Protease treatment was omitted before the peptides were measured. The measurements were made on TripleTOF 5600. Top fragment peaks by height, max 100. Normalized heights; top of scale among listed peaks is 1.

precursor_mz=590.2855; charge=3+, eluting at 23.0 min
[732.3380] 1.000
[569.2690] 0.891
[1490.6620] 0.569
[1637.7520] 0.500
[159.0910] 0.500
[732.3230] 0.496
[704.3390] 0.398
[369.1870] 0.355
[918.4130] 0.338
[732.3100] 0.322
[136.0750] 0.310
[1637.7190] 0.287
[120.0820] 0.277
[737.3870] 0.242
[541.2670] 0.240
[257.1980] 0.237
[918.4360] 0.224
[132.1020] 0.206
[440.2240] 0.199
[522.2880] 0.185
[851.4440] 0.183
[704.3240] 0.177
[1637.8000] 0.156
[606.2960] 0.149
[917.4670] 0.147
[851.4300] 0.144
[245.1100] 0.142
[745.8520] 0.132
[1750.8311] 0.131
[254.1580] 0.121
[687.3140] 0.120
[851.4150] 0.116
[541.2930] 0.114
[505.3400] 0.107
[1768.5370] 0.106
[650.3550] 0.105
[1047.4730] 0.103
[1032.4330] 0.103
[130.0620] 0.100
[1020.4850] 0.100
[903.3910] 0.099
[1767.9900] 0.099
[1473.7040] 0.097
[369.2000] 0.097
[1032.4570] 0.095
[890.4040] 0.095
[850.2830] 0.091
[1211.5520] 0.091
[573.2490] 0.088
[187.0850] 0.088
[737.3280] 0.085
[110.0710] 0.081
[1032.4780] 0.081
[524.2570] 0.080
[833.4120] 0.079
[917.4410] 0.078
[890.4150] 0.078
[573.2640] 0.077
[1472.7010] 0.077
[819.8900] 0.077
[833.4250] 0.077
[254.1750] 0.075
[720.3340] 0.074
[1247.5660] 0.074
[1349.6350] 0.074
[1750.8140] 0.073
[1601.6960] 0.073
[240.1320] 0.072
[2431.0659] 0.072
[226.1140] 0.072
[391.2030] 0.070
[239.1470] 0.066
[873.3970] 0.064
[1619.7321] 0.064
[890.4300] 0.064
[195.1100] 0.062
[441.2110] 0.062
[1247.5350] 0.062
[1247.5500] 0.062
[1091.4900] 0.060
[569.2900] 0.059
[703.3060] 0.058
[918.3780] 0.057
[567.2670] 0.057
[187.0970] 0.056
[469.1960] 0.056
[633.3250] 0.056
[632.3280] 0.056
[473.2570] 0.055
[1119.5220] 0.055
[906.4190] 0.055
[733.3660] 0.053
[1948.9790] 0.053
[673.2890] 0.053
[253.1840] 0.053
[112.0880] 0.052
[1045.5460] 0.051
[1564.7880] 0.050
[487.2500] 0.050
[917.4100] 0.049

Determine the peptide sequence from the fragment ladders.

The precursor ion (m/z 590.2855, charge 3+) has a neutral mass of 1767.835 Da.

Reading the y ions from the C-terminus, with water plus a proton (19.018) as the start:
y1 132.1020: +113.0842 = L/I
y? 522.2880: +390.1860 = residues not identified by this step
y? 650.3550: +128.0670 = Q
y? 737.3870: +87.0320 = S
y? 851.4300: +114.0430 = N
Interval from the last y ion to the full peptide (MH+): 917.41 = residues not identified by this step

Series: b; read from: N-terminus; start: a proton (1.007):
b2 254.1580: +253.1507 = a gap that may be P + R (this step gives no order)
b3 369.1870: +115.0290 = D
b4 440.2240: +71.0370 = A
b5 569.2690: +129.0450 = E
b6 732.3380: +163.0690 = Y
b7 918.4130: +186.0750 = W
b8 1032.4570: +114.0440 = N
b10 1247.5500: +215.0930 = a gap that may be N + T, or Q + S (this step gives no order)
b12 1490.6620: +243.1120 = a gap that may be D + K, or G + W (this step gives no order)
b13 1637.7190: +147.0570 = F
What remains between the final b ion and the whole peptide (MH+, less water)? 113.11 = L/I

Combined: {253.1507}DAEYWNSQ{243.1120}FL. These steps give only the mass of each gap. Mass does not tell L from I, so L stands for either.

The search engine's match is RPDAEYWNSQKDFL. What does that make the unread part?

253.1507: RP, 253.154 by calculation
243.1120: KD, 243.122 by calculation
The whole peptide comes to 1767.822 Da, against 1767.835 measured.

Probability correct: 0.99
Ion assignments: 732.3380 -> b(6), 569.2690 -> b(5), 1490.6620 -> b(12), 159.0910 -> immonium W, 704.3390 -> a(6), 369.1870 -> b(3), 918.4130 -> b(7), 136.0750 -> immonium Y, 1637.7190 -> b(13), 120.0820 -> immonium F, 737.3870 -> y(6), 541.2670 -> a(5), 132.1020 -> y(1), 440.2240 -> b(4), 522.2880 -> y(4), 851.4300 -> y(7), 745.8520 -> b(12)^2, 254.1580 -> b(2), 650.3550 -> y(5), 1020.4850 -> y(8)-NH3, 1473.7040 -> b(12)-H2O isotope, 369.2000 -> y(6)^2, 1032.4570 -> b(8), 737.3280 -> b(12)-NH3^2, 833.4120 -> y(7)-H2O, 890.4150 -> a(7), 1472.7010 -> b(12)-H2O, 720.3340 -> y(6)-NH3, 391.2030 -> internal-KDF, 1619.7321 -> b(13)-H2O, 1247.5500 -> b(10), 1091.4900 -> a(9), 633.3250 -> y(5)-NH3, 632.3280 -> y(5)-H2O, 1119.5220 -> b(9), 112.0880 -> immonium R-NH3